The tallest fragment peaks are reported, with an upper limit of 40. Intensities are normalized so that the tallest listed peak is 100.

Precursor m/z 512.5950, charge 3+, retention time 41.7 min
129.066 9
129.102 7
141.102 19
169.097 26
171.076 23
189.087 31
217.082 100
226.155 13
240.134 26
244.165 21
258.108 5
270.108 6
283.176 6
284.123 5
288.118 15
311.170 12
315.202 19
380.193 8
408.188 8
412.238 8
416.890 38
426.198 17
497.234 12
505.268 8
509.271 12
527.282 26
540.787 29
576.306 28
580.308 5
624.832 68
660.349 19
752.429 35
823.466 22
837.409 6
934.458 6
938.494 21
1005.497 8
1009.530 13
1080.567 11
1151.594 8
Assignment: TDAPAAADAPKPDAPK (prob. 99%)
Chemical formula: C66H106N18O24
Theoretical neutral mass: 1534.7627 Da
Mass error: +0.3 ppm
Intensity explained: 90%
Bonds covered: 11 of 15
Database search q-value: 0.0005
Ions assigned:
129.066 9 ?
129.102 7 y1-18
141.102 19 AP-28 internal
169.097 26 AP internal
171.076 23 ?
189.087 31 a2
217.082 100 b2
226.155 13 y2-18
240.134 26 APA internal
244.165 21 y2
258.108 5 AAD internal
270.108 6 b3-18
283.176 6 ?
284.123 5 DAP internal
288.118 15 b3
311.170 12 APAA internal
315.202 19 y3
380.193 8 ?
408.188 8 ?
412.238 8 y8^2+
416.890 38 y13^3+
426.198 17 PAAAD internal
497.234 12 PAAADA internal
505.268 8 y10^2+
509.271 12 y5-18
527.282 26 y5
540.787 29 y11^2+
576.306 28 y12^2+
580.308 5 ?
624.832 68 y13^2+
660.349 19 y14^2+
752.429 35 y7
823.466 22 y8
837.409 6 ?
934.458 6 ?
938.494 21 y9
1005.497 8 ?
1009.530 13 y10
1080.567 11 y11
1151.594 8 y12

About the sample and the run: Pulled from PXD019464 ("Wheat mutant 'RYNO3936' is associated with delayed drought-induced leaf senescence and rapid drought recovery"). The sample under study is from Triticum aestivum. Conditions of this sample: material: leaf. Enzyme: trypsin. Data were collected on Orbitrap Fusion.